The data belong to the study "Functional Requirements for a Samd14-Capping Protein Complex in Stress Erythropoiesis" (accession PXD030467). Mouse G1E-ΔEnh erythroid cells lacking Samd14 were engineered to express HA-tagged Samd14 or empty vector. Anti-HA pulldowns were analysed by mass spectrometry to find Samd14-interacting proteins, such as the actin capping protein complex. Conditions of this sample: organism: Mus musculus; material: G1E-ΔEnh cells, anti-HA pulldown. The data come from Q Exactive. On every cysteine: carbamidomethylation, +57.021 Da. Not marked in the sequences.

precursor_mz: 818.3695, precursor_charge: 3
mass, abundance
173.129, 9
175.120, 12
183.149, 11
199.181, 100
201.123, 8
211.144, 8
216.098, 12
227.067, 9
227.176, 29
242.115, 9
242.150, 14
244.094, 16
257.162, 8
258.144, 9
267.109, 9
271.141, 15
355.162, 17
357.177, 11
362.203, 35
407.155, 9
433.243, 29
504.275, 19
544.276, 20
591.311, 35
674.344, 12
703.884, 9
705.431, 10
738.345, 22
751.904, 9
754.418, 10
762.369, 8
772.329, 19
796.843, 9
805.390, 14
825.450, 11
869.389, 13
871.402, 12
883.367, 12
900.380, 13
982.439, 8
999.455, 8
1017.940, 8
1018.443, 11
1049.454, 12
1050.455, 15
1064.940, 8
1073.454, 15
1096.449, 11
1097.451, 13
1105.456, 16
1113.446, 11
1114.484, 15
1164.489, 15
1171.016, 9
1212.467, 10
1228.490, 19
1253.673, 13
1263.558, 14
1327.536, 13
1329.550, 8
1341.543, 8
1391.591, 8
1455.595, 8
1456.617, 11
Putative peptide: ILQDYVEHQVDDEMM(+15.99)SAASQK (confidence 90%); or ILQDYVEHQVDDEM(+15.99)MSAASQK (confidence 5%)
Localization is not certain.
Modified residues: oxidation on M15
Calculated mass: 2452.0886 Da
Precursor error: -0.8 ppm
Bonds covered: 12 of 20
Neutral mass: 2452.087 Da
Matched peaks (first sequence): 362.203 y3, 433.243 y4, 504.275 y5, 591.311 y6, 738.345 y7, 869.389 y8, 1113.446 y10, 1228.490 y11, 1327.536 y12, 1455.595 y13, 796.843 y14^2+, 227.176 b2, 257.162 y2-H2O, 258.144 y2-NH3, 674.344 y7-CH4SO, 805.390 y8-CH4SO, 1049.454 y10-CH4SO, 1096.449 y10-NH3, 1164.489 y11-CH4SO, 1263.558 y12-CH4SO, 1105.456 y19-NH3^2+, 199.181 a2, 216.098 internal SQ, 242.150 internal LQ, 244.094 internal QD, 267.109 internal EH, 357.177 internal LQD, 407.155 internal QDY, 1050.455 y10-CH4SO M+1, 1097.451 y10-NH3 M+1, 1456.617 y13 M+1